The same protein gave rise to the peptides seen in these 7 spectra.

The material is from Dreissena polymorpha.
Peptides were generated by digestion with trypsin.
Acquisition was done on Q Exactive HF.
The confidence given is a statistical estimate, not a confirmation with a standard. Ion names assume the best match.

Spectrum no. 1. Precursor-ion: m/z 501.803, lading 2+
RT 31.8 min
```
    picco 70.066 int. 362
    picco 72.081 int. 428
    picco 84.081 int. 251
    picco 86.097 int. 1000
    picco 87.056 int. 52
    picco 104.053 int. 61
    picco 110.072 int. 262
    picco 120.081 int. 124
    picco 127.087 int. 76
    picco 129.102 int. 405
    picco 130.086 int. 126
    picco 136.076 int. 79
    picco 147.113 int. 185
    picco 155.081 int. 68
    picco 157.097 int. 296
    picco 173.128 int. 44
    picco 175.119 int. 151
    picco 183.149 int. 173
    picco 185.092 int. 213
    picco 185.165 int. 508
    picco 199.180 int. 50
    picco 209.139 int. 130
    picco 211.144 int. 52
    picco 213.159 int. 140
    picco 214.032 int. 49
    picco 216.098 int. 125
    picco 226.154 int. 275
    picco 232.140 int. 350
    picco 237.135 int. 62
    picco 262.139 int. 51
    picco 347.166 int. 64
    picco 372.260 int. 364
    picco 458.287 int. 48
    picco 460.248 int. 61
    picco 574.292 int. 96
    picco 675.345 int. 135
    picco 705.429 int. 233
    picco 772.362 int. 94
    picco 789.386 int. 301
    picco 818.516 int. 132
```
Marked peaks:
70.07	imm. P
84.08	imm. K-NH3
86.10	imm. L/I
129.10	y_1-H2O+
130.09	y_1-NH3+
136.08	imm. Y
147.11	y_1+
157.10	a_2+
185.09	b_2+
372.26	y_3+
458.29	y_8++
705.43	y_6+
818.52	y_7+
Candidate: SPIGYLPKK
P(correct): 0.99

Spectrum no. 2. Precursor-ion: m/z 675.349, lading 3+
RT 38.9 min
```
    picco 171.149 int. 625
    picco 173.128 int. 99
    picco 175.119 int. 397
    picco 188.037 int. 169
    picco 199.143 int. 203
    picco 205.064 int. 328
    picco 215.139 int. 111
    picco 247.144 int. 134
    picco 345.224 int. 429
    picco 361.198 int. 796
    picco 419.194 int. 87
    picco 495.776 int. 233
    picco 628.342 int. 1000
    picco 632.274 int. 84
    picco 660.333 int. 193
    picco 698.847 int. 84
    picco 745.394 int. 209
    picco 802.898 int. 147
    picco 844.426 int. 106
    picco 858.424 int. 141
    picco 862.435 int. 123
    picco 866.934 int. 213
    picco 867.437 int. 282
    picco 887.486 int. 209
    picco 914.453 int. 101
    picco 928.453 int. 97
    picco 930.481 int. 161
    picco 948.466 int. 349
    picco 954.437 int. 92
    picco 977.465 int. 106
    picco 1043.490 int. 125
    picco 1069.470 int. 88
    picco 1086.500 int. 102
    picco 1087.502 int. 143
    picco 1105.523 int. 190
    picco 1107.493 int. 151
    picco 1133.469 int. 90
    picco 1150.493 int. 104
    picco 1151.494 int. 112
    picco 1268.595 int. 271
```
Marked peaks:
175.12	y_1+
345.22	y_3+
628.34	y_6+
632.27	b_5-NH3+
698.85	b_11++
745.39	y_13++
802.90	y_14++
858.42	y_15-NH3++
866.93	y_15++
867.44	y_15++ iso1
948.47	y_16++
Candidate: KYQDNYIVRTDPADVAR
P(correct): 0.90

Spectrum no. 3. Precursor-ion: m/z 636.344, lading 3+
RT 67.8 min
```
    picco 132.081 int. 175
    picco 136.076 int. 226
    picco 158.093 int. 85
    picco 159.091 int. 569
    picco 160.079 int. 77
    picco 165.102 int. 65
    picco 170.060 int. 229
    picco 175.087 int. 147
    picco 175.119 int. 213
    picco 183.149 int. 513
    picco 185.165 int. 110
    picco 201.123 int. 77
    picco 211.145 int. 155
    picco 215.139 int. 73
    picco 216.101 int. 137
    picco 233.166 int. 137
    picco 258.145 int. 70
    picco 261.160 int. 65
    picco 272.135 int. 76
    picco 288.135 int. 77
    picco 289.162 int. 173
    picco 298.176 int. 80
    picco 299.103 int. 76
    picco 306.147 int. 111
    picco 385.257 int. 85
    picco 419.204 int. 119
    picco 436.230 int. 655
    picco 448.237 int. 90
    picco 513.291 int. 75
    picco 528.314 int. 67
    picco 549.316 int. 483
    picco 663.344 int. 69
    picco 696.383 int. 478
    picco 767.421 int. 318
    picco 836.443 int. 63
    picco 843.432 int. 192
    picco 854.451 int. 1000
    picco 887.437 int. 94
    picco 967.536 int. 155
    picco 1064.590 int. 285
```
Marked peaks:
158.09	y_1-NH3+
159.09	imm. W
175.12	y_1+
183.15	internal PI-CO
201.12	internal IS
211.15	internal PI
233.17	internal FI-CO
261.16	internal FI
272.14	y_3-NH3+
288.14	a_2+
289.16	y_3+
298.18	internal PIS
306.15	internal SAF
419.20	y_4-NH3+
436.23	y_4+
549.32	y_5+
696.38	y_6+
767.42	y_7+
836.44	y_8-H2O+
843.43	b_7+
854.45	y_8+
967.54	y_9+
1064.59	y_10+
Candidate: WEDKKGVPISAFIFGGR
P(correct): 0.99

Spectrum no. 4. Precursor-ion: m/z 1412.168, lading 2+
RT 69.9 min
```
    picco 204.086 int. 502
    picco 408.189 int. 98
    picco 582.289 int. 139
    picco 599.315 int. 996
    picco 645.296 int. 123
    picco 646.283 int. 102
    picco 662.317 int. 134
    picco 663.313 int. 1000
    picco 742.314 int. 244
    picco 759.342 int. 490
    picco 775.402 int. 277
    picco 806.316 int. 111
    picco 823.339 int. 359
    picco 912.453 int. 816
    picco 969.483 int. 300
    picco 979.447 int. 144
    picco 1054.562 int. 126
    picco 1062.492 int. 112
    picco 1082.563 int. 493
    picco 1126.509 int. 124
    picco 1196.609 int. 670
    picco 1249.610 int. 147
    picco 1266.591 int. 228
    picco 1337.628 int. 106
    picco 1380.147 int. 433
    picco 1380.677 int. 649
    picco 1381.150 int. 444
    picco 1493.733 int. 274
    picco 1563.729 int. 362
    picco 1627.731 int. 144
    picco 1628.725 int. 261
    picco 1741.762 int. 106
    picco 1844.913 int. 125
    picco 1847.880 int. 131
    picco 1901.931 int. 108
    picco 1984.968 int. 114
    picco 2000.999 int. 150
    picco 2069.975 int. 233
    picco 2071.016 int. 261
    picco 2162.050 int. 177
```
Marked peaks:
408.19	y_3+
599.32	y_6-CH4SO+
645.30	b_6-NH3+
646.28	y_6-NH3+
662.32	b_6+
663.31	y_6+
775.40	b_7+
806.32	y_7-NH3+
823.34	y_7+
912.45	b_8+
969.48	b_9+
979.45	y_9+
1082.56	b_10+
1126.51	y_10+
1196.61	b_11+
1266.59	y_12-CH4SO+
1337.63	y_13-CH4SO+
1493.73	b_14+
1563.73	y_15-CH4SO+
1627.73	y_15+
1628.73	y_15+ iso1
1741.76	y_16+
1844.91	b_17+
1847.88	y_18-CH4SO+
1901.93	b_18+
2001.00	b_19+
2162.05	y_20+
Candidate: FDKDGVLHGINPEAGFFGVC[Carbamidomethyl]PGTNM[Oxidation]K
P(correct): 0.99

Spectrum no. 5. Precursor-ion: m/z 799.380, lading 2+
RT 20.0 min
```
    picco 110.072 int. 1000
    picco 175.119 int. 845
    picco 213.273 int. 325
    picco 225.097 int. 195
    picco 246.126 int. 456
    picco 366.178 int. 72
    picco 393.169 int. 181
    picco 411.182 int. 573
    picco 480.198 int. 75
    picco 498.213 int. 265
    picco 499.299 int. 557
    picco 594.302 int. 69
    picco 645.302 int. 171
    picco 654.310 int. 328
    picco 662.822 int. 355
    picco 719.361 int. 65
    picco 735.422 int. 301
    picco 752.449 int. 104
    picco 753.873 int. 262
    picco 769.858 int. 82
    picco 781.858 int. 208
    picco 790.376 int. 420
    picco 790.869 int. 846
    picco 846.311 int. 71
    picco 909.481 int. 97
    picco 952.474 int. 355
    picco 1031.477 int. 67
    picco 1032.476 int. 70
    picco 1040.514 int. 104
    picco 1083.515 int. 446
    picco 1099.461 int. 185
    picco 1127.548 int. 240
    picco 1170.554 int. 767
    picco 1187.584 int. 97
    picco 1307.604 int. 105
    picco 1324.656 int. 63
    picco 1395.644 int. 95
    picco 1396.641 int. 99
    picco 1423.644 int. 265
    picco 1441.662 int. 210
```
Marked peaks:
110.07	imm. H
175.12	y_1+
225.10	internal HS
246.13	a_2+
393.17	b_3-H2O+
411.18	b_3+
480.20	b_4-H2O+
498.21	b_4+
499.30	y_4+
594.30	y_10++
654.31	y_11-NH3++
662.82	y_11++
719.36	y_12++
735.42	y_6-NH3+
752.45	y_6+
790.38	parent-H2O++
790.87	parent-NH3++
846.31	b_7+
952.47	y_8-NH3+
1083.52	y_9-NH3+
1099.46	b_9+
1170.55	y_10-NH3+
1187.58	y_10+
1307.60	y_11-NH3+
1324.66	y_11+
1395.64	a_12+
1396.64	a_12+ iso1
1423.64	b_12+
Candidate: C[Carbamidomethyl]LHSMGC[Carbamidomethyl]PRPVQR
P(correct): 0.99

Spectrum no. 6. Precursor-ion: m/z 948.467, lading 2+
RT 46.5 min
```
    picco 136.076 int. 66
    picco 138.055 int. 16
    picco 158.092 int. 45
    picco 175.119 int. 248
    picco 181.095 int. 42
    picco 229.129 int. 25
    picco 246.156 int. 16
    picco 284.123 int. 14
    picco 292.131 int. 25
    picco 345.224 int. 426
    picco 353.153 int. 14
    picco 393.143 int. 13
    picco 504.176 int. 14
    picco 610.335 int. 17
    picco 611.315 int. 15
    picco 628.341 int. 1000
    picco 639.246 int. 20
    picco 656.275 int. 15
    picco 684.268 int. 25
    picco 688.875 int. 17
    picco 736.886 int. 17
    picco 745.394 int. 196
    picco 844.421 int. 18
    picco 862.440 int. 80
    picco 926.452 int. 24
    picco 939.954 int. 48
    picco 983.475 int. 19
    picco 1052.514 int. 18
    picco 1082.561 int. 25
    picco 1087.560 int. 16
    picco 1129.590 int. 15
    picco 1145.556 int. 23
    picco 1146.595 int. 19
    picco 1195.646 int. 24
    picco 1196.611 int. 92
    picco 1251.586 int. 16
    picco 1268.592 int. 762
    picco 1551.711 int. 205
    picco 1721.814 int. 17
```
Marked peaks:
136.08	imm. Y
158.09	y_1-NH3+
175.12	y_1+
229.13	y_2-NH3+
246.16	y_2+
284.12	internal DPA
292.13	b_2+
345.22	y_3+
393.14	internal DNY
504.18	b_4-NH3+
610.34	y_6-H2O+
611.32	y_6-NH3+
628.34	y_6+
684.27	b_5+
736.89	y_13-NH3++
745.39	y_13++
844.42	y_8+
939.95	parent-NH3++
1052.51	b_8+
1082.56	y_10-NH3+
1195.65	y_11-NH3+
1268.59	b_10+
1551.71	b_13+
1721.81	b_15+
Candidate: YQDNYIVRTDPADVAR
P(correct): 0.99

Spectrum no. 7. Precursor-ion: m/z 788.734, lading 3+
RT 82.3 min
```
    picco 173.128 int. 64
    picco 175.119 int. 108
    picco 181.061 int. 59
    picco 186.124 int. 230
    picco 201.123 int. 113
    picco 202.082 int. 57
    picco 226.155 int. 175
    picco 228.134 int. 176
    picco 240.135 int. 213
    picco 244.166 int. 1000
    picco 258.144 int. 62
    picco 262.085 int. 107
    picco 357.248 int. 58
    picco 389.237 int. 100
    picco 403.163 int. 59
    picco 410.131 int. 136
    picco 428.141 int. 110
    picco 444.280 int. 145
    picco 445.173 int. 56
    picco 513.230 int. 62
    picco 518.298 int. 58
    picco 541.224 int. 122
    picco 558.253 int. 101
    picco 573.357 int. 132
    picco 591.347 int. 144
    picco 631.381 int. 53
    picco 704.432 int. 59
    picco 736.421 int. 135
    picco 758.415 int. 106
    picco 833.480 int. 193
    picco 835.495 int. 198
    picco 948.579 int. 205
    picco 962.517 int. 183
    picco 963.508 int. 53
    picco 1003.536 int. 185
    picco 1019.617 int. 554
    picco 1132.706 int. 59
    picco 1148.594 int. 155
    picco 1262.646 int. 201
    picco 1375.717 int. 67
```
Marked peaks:
173.13	internal SI-CO
186.12	internal GK
201.12	internal SI
226.16	y_2-H2O+
228.13	internal IN
240.14	b_3-H2O+
244.17	y_2+
258.14	b_3+
262.09	internal NM[Oxidation]
357.25	y_3+
444.28	y_4+
445.17	internal WEE
558.25	internal WEEL
591.35	y_5+
704.43	y_6+
833.48	y_7+
962.52	y_8+
1148.59	y_9+
1262.65	y_10+
1375.72	y_11+
Candidate: GSINM[Oxidation]DGLGKINWEELFSLPK
P(correct): 0.99

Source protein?
phosphoenolpyruvate carboxykinase (GTP) (DPMN_174514, A0A9D4E6I1).

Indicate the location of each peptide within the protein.
KYQDNYIVRTDPADVAR (89-105), YQDNYIVRTDPADVAR (90-105), CLHSMGCPRPVQR (212-224), FDKDGVLHGINPEAGFFGVCPGTNMK (338-363), WEDKKGVPISAFIFGGR (441-457), SPIGYLPKK (574-582), GSINMDGLGKINWEELFSLPK (583-603).

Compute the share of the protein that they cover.
They cover 16% of the protein, 103 of its 650 residues.